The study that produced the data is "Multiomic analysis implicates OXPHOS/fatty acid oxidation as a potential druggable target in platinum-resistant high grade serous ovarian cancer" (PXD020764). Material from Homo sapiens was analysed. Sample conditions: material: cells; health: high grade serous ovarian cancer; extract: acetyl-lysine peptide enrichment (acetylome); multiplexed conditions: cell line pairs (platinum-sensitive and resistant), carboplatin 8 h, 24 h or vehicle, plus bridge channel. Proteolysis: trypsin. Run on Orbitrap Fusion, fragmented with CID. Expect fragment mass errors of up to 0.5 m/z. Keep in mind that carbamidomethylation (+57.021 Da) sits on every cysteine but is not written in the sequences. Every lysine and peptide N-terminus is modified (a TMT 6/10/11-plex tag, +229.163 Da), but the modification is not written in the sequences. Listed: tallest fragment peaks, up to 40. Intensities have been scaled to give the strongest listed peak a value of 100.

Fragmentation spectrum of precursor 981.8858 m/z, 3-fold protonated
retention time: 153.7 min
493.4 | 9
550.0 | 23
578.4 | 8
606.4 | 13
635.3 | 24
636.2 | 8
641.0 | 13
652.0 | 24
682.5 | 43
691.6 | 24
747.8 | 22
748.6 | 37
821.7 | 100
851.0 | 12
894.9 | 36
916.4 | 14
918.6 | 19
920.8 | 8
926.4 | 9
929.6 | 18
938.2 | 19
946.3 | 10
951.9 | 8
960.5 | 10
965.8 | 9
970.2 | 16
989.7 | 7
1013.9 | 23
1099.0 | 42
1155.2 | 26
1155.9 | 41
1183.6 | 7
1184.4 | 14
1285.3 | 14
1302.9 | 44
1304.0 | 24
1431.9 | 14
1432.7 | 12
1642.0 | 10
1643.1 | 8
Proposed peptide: NDHLYILLSTLEPTDAGILGTTK, 99%
Modified residues: only the fixed ones | Elemental formula: C127[13C]8H221N29[15N]2O41 | Precursor error: -0.5 ppm | Matched intensity: 55% | Cleavages seen: 11 of 22 | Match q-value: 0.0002 | Species: Homo sapiens | Stretches of unproven order: N1-I6, S9-L11, P13-T14, G17-I18, T21-K23
Fragment ions:
mz,ion
493.4,b6++
550.0,b7++
606.4,b8++
652.0,y11++
748.6,y5
821.7,b12++
918.6,y7
920.8,b14++
989.7,y8
1013.9,b16++
1099.0,b18++
1155.2,b19++
1183.6,b20++
1302.9,y11
1304.0,y11 isotope
1431.9,y12
1432.7,y12 isotope
1642.0,b12
1643.1,b12 isotope